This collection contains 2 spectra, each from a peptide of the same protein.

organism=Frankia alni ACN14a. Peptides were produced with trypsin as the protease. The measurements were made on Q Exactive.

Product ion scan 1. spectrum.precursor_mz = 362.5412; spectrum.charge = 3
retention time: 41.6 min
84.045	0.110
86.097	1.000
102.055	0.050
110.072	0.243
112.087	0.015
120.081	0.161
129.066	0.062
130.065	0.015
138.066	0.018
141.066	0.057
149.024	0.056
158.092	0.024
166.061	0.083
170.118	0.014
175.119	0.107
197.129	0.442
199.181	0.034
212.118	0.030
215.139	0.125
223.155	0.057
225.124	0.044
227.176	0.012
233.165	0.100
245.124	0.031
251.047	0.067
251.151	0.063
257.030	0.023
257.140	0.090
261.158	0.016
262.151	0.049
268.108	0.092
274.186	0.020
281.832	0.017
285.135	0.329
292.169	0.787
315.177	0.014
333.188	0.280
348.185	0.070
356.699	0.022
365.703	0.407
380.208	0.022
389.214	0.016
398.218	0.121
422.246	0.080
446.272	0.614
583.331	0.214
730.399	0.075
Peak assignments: 175.119: y1 +R | 262.151: y2 +S | 333.188: y3 +A | 446.272: y4 +L | 583.331: y5 +H | 292.169: y5²⁺ | 730.399: y6 +F | 365.703: y6²⁺ | 422.246: y7²⁺ +I | 281.832: y7³⁺ | 158.092: y1-NH3 | 245.124: y2-NH3 | 315.177: y3-H2O | 356.699: y6-H2O²⁺ | 225.124: b2-H2O | 102.055: a1 | 215.139: a2 | 199.181: int. LI-CO | 223.155: int. HL-CO | 227.176: int. LI | 233.165: int. IF-CO | 251.151: int. HL | 257.140: int. FH-CO | 261.158: int. IF | 285.135: int. FH | 398.218: int. IFH | 84.045: immonium E-H2O | 86.097: immonium L/I | 110.072: immonium H | 112.087: immonium R-NH3 | 120.081: immonium F
Sequence: ELIFHLASR
Conf.: very strong
Next best: n/a

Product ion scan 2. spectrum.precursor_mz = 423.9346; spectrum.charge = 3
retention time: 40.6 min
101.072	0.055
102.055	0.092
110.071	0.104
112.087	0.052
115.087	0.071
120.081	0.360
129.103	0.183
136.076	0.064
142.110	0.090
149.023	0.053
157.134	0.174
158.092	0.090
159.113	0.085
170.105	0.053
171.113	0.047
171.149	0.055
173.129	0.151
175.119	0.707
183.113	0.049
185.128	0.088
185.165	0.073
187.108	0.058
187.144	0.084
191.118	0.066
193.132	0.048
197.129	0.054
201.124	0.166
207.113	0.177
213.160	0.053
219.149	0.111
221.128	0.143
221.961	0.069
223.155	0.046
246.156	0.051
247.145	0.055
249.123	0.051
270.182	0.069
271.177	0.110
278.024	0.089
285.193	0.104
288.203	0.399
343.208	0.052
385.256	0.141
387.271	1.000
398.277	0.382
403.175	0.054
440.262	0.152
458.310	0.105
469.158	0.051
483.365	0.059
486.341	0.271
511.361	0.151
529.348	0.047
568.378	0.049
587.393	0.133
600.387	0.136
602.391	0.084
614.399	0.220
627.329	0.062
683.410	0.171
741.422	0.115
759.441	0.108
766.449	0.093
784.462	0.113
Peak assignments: 175.119: y1 +R | 288.203: y2 +L | 387.271: y3 +V | 486.341: y4 +V | 587.393: y5 +T | 759.441: y7 +GD | 285.193: b3 +KGV | 398.277: b4 +L | 511.361: b5 +I | 568.378: b6 +G | 683.410: b7 +D | 784.462: b8 +T | 158.092: y1-NH3 | 271.177: y2-NH3 | 741.422: y7-H2O | 766.449: b8-H2O | 483.365: a5 | 171.113: int. IG | 173.129: int. TV-CO | 183.113: int. TV-H2O | 185.165: int. VL-CO | 201.124: int. TV | 213.160: int. VL | 270.182: int. GVL | 112.087: immonium R-NH3
Sequence: KGVLIGDTVVLR
Conf.: very strong
Next best: n/a

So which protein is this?
DNA ligase (ligA, Q0RDH8).

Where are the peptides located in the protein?
KGVLIGDTVVLR (418-429), ELIFHLASR (489-497).

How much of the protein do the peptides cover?
21 of 771 amino acid residues (3%).